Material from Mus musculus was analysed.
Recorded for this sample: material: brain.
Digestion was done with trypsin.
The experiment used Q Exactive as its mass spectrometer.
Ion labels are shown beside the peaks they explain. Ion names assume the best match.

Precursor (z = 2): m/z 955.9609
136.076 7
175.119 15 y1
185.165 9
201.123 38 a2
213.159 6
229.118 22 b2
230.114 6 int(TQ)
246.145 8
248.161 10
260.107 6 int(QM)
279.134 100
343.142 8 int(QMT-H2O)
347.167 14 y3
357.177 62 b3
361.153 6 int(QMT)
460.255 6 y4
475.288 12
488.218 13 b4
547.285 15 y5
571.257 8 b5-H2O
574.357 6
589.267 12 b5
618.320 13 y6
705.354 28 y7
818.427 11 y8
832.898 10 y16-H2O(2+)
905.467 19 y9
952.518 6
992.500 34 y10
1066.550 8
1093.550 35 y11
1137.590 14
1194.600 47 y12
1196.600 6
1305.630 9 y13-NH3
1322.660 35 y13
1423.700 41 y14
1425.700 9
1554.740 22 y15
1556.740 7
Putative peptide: DIQMTQTTSSLSASLGDR 0.99
Chemical formula: C76H131N23O32S
Monoisotopic mass: 1909.9051 Da
Precursor mass error: +1.1 ppm
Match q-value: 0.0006
Neutral mass: 1909.907 Da
Order not fixed by the main ion series: D1-I2, G16-D17